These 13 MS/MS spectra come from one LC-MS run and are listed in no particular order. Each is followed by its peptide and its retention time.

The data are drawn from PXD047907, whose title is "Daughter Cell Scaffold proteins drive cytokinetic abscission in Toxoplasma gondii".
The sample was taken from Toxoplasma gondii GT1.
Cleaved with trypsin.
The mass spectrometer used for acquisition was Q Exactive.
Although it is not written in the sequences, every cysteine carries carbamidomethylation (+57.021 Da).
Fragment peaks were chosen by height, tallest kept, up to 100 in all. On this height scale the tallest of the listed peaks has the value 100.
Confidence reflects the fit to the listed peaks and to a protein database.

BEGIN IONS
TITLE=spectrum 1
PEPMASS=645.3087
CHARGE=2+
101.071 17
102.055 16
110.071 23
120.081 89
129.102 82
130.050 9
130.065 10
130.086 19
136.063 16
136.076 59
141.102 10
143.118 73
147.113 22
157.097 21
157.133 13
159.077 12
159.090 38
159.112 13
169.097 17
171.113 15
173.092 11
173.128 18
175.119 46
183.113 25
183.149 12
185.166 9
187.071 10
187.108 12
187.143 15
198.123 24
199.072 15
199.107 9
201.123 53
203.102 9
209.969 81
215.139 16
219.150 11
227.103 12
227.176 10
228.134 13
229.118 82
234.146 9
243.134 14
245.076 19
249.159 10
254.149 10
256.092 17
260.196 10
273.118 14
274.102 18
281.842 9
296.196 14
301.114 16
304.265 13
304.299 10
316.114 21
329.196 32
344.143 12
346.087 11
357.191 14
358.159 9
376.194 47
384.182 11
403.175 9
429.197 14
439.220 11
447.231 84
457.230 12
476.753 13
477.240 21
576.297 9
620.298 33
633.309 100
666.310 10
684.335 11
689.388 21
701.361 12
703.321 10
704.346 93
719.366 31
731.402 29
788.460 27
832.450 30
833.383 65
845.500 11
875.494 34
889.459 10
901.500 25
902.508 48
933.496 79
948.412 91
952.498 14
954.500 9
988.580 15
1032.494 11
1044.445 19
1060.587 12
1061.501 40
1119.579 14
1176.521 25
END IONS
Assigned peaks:
- y1, 175.119
- y4, 376.194
- y5, 447.231
- y6, 633.309
- y7, 704.346
- y8, 833.383
- y9, 948.412
- y10, 1061.501
- y11, 1176.521
- b2, 229.118
- b4, 457.230
- b4-H2O, 439.220
- a2, 201.123
- AGGS internal, 273.118
- DEA internal, 316.114
- DLD internal, 344.143
- LDE internal, 358.159
- LDEA internal, 429.197
- immonium E, 102.055
- immonium W, 159.090
Suggested sequence: LDLDEAWAGGSR 99%
tR = 39.9 min

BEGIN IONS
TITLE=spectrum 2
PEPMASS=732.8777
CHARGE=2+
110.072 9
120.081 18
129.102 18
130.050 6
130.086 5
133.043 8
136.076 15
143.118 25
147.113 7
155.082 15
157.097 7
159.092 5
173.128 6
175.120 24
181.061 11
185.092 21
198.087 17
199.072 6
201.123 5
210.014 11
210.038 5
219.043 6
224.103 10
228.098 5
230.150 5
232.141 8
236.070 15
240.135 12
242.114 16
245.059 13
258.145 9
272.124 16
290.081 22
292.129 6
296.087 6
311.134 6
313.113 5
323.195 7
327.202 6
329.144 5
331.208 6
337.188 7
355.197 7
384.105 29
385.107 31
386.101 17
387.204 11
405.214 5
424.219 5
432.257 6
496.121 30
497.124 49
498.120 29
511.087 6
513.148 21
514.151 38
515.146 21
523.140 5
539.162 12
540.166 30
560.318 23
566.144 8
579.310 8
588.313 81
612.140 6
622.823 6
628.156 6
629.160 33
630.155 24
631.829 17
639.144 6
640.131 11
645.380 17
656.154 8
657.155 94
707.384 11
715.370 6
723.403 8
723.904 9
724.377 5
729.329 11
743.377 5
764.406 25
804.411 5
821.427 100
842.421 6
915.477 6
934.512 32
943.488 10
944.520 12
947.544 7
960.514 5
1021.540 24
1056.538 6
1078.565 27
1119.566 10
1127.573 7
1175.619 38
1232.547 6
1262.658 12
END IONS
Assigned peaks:
- y1, 175.120
- y2, 232.141
- y3, 331.208
- y4, 432.257
- y6, 560.318
- y7, 707.384
- y8, 764.406
- y9, 821.427
- y10, 934.512
- y11, 1021.540
- y12, 1078.565
- y13, 1175.619
- y13^2, 588.313
- y14, 1262.658
- y14^2, 631.829
- y13-H2O^2, 579.310
- y14-H2O^2, 622.823
- b2-H2O, 185.092
- b3-H2O, 272.124
- SPG-H2O internal, 224.103
- GSL-H2O internal, 240.135
- SPG internal, 242.114
- GSL internal, 258.145
- SPGS internal, 329.144
- PGSL internal, 355.197
- immonium F, 120.081
Suggested sequence: TTSPGSLGGFGATVGR 99%
tR = 33.6 min

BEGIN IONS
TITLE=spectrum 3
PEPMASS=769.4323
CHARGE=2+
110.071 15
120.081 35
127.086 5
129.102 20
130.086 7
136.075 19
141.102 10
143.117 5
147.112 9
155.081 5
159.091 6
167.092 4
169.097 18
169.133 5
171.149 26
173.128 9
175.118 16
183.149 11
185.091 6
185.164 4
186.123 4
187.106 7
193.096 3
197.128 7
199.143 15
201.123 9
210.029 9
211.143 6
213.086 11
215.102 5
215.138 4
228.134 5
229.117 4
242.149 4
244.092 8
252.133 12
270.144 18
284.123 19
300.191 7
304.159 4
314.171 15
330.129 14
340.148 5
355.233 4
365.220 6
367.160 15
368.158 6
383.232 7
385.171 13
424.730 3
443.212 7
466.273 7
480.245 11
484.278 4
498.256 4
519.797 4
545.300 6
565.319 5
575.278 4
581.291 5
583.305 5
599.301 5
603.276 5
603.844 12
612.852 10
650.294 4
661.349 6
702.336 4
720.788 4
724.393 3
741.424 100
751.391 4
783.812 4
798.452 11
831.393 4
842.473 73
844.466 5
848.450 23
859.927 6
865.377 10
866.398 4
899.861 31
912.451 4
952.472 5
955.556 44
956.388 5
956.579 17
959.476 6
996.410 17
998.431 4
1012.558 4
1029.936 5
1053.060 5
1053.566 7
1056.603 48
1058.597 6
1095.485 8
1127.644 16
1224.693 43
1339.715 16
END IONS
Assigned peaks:
- y1, 175.118
- y2, 304.159
- y4, 545.300
- y6, 741.424
- y7, 842.473
- y8, 955.556
- y9, 1056.603
- y10, 1127.644
- y11, 1224.693
- y11^2, 612.852
- y12, 1339.715
- b2, 199.143
- b3, 314.171
- b6, 583.305
- y6-NH3, 724.393
- y9-H2O^2, 519.797
- y11-H2O^2, 603.844
- y12-H2O^2, 661.349
- a2, 171.149
- PA-CO internal, 141.102
- PA internal, 169.097
- PV-CO internal, 169.133
- DP-CO internal, 185.091
- PV internal, 197.128
- DP internal, 213.086
- TL internal, 215.138
- VQ internal, 228.134
- QL internal, 242.149
- PAT-H2O internal, 252.133
- PAT internal, 270.144
- DPA internal, 284.123
- DPAT internal, 385.171
- PATLT internal, 484.278
Suggested sequence: VVDPATLTPVQLER 99%
Further peaks fit a co-eluting peptide: DVDLVMSQVECSR/2 at m/z 769.35, with b2 215.102, b3 330.129, b4 443.212, y5 650.294, y7 865.377, y9 1095.485
tR = 40.9 min

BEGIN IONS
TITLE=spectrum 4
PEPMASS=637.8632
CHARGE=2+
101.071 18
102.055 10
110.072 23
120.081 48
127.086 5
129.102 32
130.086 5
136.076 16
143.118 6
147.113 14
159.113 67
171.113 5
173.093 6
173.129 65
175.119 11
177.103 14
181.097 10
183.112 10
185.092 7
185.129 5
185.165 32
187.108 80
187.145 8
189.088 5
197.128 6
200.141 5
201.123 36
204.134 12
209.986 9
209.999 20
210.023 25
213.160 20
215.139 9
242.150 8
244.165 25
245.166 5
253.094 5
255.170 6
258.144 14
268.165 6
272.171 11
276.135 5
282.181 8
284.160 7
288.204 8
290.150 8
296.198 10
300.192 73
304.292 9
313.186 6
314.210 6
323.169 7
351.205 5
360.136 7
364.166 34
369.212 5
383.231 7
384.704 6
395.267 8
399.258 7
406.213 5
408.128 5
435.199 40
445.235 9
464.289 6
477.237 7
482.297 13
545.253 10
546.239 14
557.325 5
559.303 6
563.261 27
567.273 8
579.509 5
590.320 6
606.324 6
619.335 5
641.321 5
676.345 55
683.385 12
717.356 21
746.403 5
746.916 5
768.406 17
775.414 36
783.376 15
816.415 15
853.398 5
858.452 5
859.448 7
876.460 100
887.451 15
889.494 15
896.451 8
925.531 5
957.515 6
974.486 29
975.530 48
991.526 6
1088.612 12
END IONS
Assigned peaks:
- y1, 147.113
- y2, 204.134
- y3, 364.166
- y4, 435.199
- y5, 563.261
- y6, 676.345
- y7, 775.414
- y8, 876.460
- y9, 975.530
- y10, 1088.612
- b2, 187.108
- b3, 300.192
- b4, 399.258
- y1-H2O, 129.102
- y1-NH3, 130.086
- y5-NH3, 546.239
- y8-H2O, 858.452
- y9-H2O, 957.515
- b3-H2O, 282.181
- b5-H2O, 482.297
- a2, 159.113
- VT-CO internal, 173.129
- VT-H2O internal, 183.112
- VL-CO internal, 185.165
- VT internal, 201.123
- VL internal, 213.160
- LQ internal, 242.150
- LVT-H2O internal, 296.198
- LQA internal, 313.186
- LVT internal, 314.210
- QAC internal, 360.136
- immonium Q, 101.071
Suggested sequence: SVLVTVLQACGK 99%
tR = 38.1 min

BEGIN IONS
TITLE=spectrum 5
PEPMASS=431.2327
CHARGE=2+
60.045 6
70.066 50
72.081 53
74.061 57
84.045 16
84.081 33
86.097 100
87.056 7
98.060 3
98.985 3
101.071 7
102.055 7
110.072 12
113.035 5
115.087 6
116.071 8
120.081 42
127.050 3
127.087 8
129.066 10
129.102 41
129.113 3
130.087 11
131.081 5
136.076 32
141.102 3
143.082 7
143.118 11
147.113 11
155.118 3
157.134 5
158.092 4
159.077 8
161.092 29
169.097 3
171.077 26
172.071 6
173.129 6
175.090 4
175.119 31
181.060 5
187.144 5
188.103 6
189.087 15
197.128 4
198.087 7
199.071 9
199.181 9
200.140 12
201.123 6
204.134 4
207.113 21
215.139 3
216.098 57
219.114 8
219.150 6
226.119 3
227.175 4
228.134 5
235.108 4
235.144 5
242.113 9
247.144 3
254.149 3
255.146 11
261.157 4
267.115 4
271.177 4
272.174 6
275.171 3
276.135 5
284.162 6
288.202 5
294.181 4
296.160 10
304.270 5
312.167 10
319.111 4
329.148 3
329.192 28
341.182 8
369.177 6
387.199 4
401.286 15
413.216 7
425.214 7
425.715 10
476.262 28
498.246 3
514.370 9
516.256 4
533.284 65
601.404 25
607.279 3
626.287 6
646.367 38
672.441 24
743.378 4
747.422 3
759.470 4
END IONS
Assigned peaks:
- y1, 175.119
- y2, 272.174
- y3, 329.192
- y4, 476.262
- y5, 533.284
- y6, 646.367
- b2, 216.098
- y1-NH3, 158.092
- y2-NH3, 255.146
- y3-NH3, 312.167
- y5-NH3, 516.256
- y7-NH3, 743.378
- b2-H2O, 198.087
- b2-NH3, 199.071
- b4-NH3, 369.177
- a1, 74.061
- a2, 188.103
- NL-CO internal, 200.140
- NL internal, 228.134
- immonium P, 70.066
- immonium L/I, 86.097
- immonium N, 87.056
- immonium F, 120.081
- immonium R, 129.113
Suggested sequence: TNLGFGPR 99%
tR = 26.5 min

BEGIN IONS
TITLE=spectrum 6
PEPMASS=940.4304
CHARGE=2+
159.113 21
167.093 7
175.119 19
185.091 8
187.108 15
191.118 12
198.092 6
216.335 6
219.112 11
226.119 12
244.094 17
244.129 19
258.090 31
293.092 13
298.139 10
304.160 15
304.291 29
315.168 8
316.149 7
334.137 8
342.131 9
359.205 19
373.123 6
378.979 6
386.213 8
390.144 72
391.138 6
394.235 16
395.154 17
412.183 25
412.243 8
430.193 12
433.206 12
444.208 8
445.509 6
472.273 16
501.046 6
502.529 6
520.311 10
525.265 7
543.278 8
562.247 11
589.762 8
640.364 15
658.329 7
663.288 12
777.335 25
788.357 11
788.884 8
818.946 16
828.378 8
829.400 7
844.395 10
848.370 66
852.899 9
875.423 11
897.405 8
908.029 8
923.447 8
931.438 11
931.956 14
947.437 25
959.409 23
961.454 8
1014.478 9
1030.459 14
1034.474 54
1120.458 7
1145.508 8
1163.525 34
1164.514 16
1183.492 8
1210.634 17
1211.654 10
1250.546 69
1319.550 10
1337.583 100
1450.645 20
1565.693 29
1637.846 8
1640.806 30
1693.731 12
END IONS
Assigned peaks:
- y1, 175.119
- y2, 304.160
- y3, 433.206
- y4, 562.247
- y5, 663.288
- y6, 777.335
- y7, 848.370
- y8, 947.437
- y9, 1034.474
- y10, 1163.525
- y11, 1250.546
- y12, 1337.583
- y13, 1450.645
- y14, 1565.693
- y16, 1693.731
- b2, 187.108
- b3, 244.129
- b4, 315.168
- b5, 430.193
- b6, 543.278
- y10-H2O, 1145.508
- y12-H2O, 1319.550
- b3-H2O, 226.119
- b5-H2O, 412.183
- b6-H2O, 525.265
- b9-H2O, 828.378
- b11-H2O, 1014.478
- a2, 159.113
- precursor-H2O^2, 931.438
- GAD internal, 244.094
- DLS-H2O internal, 298.139
- DLS internal, 316.149
Suggested sequence: SVGADLSSESVANTEEER 99%
tR = 29.6 min

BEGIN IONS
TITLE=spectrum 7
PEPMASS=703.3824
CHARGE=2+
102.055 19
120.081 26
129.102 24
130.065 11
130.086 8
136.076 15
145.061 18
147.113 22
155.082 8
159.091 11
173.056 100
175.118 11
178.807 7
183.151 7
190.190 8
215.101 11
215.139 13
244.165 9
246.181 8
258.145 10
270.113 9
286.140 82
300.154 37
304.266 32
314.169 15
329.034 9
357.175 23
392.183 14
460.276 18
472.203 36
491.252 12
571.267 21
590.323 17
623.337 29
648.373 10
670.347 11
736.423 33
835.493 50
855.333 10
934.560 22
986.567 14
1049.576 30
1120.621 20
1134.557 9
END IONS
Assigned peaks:
- y1, 175.118
- y5, 623.337
- y6, 736.423
- y9, 1049.576
- y10, 1120.621
- b2, 215.101
- b3, 286.140
- b4, 357.175
- b7, 670.347
- b11, 1134.557
- a3, 258.145
- ALE internal, 314.169
- immonium E, 102.055
Suggested sequence: VDAAALELDHVPR 90%
tR = 61.9 min

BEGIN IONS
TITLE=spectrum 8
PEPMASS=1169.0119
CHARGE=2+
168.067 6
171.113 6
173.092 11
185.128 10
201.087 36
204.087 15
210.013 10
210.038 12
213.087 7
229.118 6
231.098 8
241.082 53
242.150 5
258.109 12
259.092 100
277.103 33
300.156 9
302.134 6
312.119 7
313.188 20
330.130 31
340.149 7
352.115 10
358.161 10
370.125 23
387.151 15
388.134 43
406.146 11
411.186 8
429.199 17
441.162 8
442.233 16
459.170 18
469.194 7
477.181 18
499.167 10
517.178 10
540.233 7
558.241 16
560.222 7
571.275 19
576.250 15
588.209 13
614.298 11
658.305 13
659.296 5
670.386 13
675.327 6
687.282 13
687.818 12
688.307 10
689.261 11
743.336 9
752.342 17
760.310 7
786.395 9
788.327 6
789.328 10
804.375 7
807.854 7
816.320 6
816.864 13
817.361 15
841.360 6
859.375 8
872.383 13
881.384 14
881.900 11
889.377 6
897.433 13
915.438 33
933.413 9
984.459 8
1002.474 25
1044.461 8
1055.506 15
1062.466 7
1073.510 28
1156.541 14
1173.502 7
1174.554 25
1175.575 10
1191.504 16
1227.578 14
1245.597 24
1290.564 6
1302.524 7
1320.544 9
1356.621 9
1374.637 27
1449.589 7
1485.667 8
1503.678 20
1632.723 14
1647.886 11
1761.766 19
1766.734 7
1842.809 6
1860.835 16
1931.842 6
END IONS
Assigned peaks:
- y2, 277.103
- y3, 406.146
- y4, 477.181
- y5, 576.250
- y16, 1766.734
- b2, 185.128
- b3, 313.188
- b4, 442.233
- b5, 571.275
- b6, 658.305
- b7, 786.395
- b8, 915.438
- b9, 1002.474
- b10, 1073.510
- b11, 1174.554
- b12, 1245.597
- b13, 1374.637
- b13^2, 687.818
- b14, 1503.678
- b14^2, 752.342
- b15, 1632.723
- b15^2, 816.864
- b16, 1761.766
- b16^2, 881.384
- b17, 1860.835
- y2-H2O, 259.092
- y3-H2O, 388.134
- y4-H2O, 459.170
- y5-H2O, 558.241
- y6-H2O, 687.282
- y7-H2O, 816.320
- b8-H2O, 897.433
- b9-H2O, 984.459
- b10-H2O, 1055.506
- b11-H2O, 1156.541
- b12-H2O, 1227.578
- b12-H2O^2, 614.298
- b13-H2O, 1356.621
- b14-H2O, 1485.667
- b14-H2O^2, 743.336
- b15-H2O^2, 807.854
- b16-H2O^2, 872.383
- b17-H2O, 1842.809
- VA internal, 171.113
- AT internal, 173.092
- AE internal, 201.087
- EV internal, 229.118
- IQ internal, 242.150
- QE internal, 258.109
- EVA internal, 300.156
- TAE internal, 302.134
- AEE-H2O internal, 312.119
- AEE internal, 330.130
- EEV-H2O internal, 340.149
- EEV internal, 358.161
- QEE internal, 387.151
- EEVA internal, 429.199
- EEEE internal, 517.178
- b15^2+i, 817.361
Suggested sequence: AIQEESKESATAEEEEVAEEE 99%
tR = 30.5 min

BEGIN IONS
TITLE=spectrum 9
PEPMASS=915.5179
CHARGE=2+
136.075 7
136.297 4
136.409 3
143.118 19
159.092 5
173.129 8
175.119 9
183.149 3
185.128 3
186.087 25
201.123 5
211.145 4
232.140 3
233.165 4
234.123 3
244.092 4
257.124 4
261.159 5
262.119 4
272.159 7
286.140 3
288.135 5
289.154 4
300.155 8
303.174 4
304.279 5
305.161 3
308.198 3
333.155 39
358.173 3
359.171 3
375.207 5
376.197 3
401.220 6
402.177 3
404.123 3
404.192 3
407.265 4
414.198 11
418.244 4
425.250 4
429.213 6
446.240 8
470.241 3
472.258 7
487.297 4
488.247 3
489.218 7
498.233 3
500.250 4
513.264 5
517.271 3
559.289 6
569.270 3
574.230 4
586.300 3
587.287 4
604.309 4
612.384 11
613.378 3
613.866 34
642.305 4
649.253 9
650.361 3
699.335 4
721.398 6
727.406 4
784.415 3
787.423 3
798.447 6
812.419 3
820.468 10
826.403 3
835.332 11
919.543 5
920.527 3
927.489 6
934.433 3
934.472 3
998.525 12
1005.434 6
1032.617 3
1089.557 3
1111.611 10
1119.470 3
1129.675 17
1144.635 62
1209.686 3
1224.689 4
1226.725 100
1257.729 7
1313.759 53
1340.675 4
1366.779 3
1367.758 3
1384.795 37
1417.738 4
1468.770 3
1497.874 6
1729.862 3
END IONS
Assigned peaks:
- y1, 175.119
- y2, 232.140
- y3, 303.174
- y5, 487.297
- y6, 650.361
- y7, 721.398
- y8, 820.468
- y9, 919.543
- y10, 1032.617
- y11, 1129.675
- y12, 1226.725
- y12^2, 613.866
- y13, 1313.759
- y14, 1384.795
- y15, 1497.874
- b2, 186.087
- b3, 333.155
- b4, 446.240
- b6, 604.309
- y14-H2O, 1366.779
- y14-NH3, 1367.758
- b4-NH3, 429.213
- b5-NH3, 500.250
- b6-H2O, 586.300
- b6-NH3, 587.287
- a3, 305.161
- a4, 418.244
- PL-CO internal, 183.149
- LA internal, 185.128
- PL internal, 211.145
- FL-CO internal, 233.165
- NF-CO internal, 234.123
- FL internal, 261.159
- NF internal, 262.119
- LAS internal, 272.159
- PPL internal, 308.198
- PPLV internal, 407.265
- immonium Y, 136.075
Suggested sequence: ANFLASPPLVVAYALAGR 99%
tR = 57.3 min

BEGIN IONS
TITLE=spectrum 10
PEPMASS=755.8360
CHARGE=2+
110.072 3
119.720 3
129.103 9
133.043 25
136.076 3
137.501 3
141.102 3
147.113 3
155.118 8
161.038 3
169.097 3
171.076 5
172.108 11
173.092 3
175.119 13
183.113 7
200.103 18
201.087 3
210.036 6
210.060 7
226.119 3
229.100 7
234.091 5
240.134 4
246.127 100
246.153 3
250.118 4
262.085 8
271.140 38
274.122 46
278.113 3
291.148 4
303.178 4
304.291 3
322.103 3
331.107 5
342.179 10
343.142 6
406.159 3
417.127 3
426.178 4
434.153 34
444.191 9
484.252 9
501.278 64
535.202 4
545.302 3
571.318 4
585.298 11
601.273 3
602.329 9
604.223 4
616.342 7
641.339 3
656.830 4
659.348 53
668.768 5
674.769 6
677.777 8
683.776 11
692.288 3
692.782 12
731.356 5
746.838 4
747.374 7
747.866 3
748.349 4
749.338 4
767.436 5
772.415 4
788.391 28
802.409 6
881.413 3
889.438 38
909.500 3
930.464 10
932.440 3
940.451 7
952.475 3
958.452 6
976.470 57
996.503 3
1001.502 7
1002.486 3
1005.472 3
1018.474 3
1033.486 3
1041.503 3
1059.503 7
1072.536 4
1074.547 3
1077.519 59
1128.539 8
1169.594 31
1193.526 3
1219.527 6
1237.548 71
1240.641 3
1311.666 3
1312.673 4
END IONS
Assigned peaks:
- y1, 175.119
- y2, 303.178
- y4, 501.278
- y5, 602.329
- y6, 659.348
- y7, 788.391
- y8, 889.438
- y9, 976.470
- y10, 1077.519
- y11, 1237.548
- b2, 274.122
- b3, 434.153
- b4, 535.202
- y4-NH3, 484.252
- y5-NH3, 585.298
- y6-H2O, 641.339
- y9-H2O, 958.452
- y10-H2O, 1059.503
- y11-H2O, 1219.527
- b5-H2O, 604.223
- a1, 133.043
- a2, 246.127
- a3, 406.159
- CT-CO internal, 234.091
- CT internal, 262.085
Suggested sequence: CLCTSTEGTPTQR 99%
tR = 19.8 min

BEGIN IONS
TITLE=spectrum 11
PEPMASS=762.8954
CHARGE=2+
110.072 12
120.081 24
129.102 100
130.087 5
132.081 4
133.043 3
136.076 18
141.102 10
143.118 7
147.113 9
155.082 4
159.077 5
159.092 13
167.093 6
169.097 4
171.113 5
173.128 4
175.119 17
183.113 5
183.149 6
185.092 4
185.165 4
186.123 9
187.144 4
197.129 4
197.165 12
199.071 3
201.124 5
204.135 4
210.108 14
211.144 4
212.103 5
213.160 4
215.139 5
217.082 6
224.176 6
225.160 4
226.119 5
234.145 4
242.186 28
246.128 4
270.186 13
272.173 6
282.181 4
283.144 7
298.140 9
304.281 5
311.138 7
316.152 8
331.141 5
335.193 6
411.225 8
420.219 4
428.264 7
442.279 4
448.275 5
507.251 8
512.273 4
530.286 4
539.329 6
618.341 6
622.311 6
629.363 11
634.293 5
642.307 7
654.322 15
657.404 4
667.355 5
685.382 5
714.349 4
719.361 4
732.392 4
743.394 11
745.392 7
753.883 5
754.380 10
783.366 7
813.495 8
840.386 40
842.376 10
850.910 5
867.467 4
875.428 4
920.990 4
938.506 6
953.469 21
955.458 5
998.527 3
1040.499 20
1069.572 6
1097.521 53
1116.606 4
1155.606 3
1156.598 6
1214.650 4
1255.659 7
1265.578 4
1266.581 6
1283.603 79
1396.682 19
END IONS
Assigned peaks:
- y1, 175.119
- y4, 420.219
- y5, 507.251
- y6, 654.322
- y7, 783.366
- y8, 840.386
- y9, 953.469
- y10, 1040.499
- y11, 1097.521
- y12, 1283.603
- y12^2, 642.307
- y13, 1396.682
- b2, 242.186
- b3, 428.264
- y12-H2O, 1265.578
- y12-NH3, 1266.581
- b2-H2O, 224.176
- b2-NH3, 225.160
- precursor-H2O^2, 753.883
- precursor-NH3^2, 754.380
- LG-CO internal, 143.118
- GT internal, 159.077
- LG internal, 171.113
- SL-CO internal, 173.128
- SL-H2O internal, 183.113
- SL internal, 201.124
- WGS internal, 331.141
- immonium F, 120.081
- immonium W, 159.092
Suggested sequence: KIWGSLGEFSSGTR 99%
tR = 34.0 min

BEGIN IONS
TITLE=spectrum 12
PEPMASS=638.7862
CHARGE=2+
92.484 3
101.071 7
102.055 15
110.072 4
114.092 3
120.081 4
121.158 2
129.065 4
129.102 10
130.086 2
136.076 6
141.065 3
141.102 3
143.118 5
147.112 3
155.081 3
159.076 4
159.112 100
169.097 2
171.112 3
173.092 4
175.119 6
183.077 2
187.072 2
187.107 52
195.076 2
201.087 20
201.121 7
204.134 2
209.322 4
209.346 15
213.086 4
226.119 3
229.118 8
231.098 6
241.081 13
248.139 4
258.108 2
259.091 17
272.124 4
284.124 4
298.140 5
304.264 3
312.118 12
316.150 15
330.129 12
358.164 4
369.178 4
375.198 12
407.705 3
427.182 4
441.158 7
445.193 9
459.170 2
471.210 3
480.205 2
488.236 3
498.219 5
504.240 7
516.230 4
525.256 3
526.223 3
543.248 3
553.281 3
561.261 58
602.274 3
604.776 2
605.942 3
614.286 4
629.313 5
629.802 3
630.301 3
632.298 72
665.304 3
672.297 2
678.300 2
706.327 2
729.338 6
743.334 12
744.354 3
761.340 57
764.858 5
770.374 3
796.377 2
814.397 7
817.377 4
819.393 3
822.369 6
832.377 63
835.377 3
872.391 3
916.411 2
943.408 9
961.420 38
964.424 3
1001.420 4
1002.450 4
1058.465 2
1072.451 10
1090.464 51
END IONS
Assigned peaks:
- y3, 375.198
- y4, 504.240
- y5, 561.261
- y6, 632.298
- y7, 761.340
- y8, 832.377
- y9, 961.420
- y10, 1090.464
- b2, 187.107
- b3, 316.150
- b4, 445.193
- b5, 516.230
- b10, 1058.465
- y2-H2O, 201.087
- y5-H2O, 543.248
- y6-H2O, 614.286
- y7-H2O, 743.334
- y9-H2O, 943.408
- y10-H2O, 1072.451
- b2-H2O, 169.097
- b3-H2O, 298.140
- b4-H2O, 427.182
- b5-H2O, 498.219
- a2, 159.112
- a5, 488.236
- AG-CO internal, 101.071
- AG internal, 129.065
- GE-CO internal, 159.076
- GE internal, 187.072
- VE-CO internal, 201.121
- VE internal, 229.118
- EE-CO internal, 231.098
- EE-H2O internal, 241.081
- EAG internal, 258.108
- EE internal, 259.091
- AEA internal, 272.124
- EEA-H2O internal, 312.118
- EEA internal, 330.129
- EEAE internal, 459.170
- immonium E, 102.055
Suggested sequence: SVEEAEAGEREA 99%
tR = 18.1 min

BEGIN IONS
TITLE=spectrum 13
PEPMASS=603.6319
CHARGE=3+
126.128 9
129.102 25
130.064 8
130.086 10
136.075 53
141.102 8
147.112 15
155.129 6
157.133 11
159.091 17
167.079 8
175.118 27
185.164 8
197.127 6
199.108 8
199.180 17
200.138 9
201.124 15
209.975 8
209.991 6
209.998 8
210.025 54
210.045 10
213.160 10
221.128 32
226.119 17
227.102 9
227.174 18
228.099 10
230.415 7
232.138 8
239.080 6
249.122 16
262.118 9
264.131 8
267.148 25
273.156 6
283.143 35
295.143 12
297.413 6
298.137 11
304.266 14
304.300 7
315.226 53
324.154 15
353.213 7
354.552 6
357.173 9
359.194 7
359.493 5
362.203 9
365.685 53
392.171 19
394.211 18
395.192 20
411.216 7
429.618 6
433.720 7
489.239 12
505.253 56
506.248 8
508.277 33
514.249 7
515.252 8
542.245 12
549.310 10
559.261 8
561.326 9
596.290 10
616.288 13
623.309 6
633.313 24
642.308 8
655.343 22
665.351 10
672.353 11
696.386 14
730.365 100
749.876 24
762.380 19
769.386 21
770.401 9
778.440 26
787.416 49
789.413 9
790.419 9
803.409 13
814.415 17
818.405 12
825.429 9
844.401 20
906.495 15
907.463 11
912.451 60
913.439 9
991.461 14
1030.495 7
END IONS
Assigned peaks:
- y1, 175.118
- y2, 232.138
- y3, 392.171
- y5, 633.313
- y6, 730.365
- y6^2, 365.685
- y7, 844.401
- y13^2, 749.876
- b7, 818.405
- y6-NH3^2, 357.173
- a2, 283.143
- PEA internal, 298.137
- PPE internal, 324.154
- PPEA internal, 395.192
- PPEAL internal, 508.277
- PPEALF internal, 655.343
- immonium Y, 136.075
Suggested sequence: FYPPEALFNPQLCGR 99%
tR = 46.2 min